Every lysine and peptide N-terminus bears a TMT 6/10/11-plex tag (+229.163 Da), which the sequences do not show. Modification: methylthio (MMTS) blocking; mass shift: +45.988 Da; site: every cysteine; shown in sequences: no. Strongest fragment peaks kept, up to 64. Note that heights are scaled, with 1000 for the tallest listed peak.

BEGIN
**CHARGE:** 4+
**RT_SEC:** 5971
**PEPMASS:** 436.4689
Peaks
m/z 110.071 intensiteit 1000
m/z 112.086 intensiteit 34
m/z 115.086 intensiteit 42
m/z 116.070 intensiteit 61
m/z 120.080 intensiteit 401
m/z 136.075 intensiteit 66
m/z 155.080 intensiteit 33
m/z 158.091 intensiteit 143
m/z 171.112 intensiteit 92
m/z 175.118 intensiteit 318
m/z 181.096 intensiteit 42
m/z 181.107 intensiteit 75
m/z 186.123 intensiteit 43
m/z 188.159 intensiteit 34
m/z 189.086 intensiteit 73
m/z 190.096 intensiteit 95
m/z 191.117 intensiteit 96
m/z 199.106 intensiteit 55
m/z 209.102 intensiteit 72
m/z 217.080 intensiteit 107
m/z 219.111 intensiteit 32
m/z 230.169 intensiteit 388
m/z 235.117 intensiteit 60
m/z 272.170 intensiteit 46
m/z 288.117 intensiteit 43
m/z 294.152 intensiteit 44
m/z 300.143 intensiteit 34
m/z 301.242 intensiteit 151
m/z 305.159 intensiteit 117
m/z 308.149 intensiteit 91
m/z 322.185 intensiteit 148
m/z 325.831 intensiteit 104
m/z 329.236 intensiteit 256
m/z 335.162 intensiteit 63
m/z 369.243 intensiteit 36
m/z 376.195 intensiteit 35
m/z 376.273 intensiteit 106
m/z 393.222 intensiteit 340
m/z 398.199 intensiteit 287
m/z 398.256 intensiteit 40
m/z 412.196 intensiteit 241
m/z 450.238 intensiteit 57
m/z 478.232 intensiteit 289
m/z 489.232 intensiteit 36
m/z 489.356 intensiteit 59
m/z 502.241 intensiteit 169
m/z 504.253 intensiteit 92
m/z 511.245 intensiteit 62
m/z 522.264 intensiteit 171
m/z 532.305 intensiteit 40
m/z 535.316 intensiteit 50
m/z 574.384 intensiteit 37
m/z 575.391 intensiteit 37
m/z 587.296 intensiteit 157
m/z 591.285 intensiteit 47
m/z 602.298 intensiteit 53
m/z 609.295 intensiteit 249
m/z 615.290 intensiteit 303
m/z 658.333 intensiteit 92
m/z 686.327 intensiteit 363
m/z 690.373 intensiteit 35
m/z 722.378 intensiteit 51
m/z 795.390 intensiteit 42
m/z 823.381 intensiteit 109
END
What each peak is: 110.071 (H immonium), 112.086 (R-NH3 immonium), 120.080 (F immonium), 158.091 (y1-NH3+), 171.112 (int PT-CO), 175.118 (y1+), 181.096 (int PT-H2O), 181.107 (int HA-CO), 189.086 (int SE-CO), 191.117 (int AF-CO), 199.106 (int PT), 209.102 (int HA), 217.080 (int SE), 219.111 (int AF), 230.169 (whole tag), 235.117 (int HP), 288.117 (int SEA), 301.242 (a1+), 305.159 (y2-NH3+), 308.149 (b3++), 322.185 (y2+), 329.236 (b1+), 376.195 (y3-NH3+), 393.222 (y3+), 412.196 (b5++), 450.238 (a2+), 478.232 (b2+), 502.241 (b7-H2O++), 504.253 (y4-H2O+), 511.245 (b7++), 522.264 (y4+), 587.296 (a3+), 591.285 (y5-H2O+), 602.298 (b9-H2O++), 609.295 (y5+), 615.290 (b3+), 658.333 (a4+), 686.327 (b4+), 722.378 (y6+), 795.390 (a5+), 823.381 (b5+)
Hits:
1) VCHAHPTLSEAFR, probability 0.99
Mods: only the fixed ones
Elemental formula: C73[13C]4H120N21[15N]O20S2
Error: -7.5 ppm
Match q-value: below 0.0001
Residues the ladder does not order: P6-T7

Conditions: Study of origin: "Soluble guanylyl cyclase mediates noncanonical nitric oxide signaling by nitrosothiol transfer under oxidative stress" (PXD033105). Species in the dataset: Mus musculus and Rattus norvegicus. For digestion, trypsin was used. Source instrument: Q Exactive HF.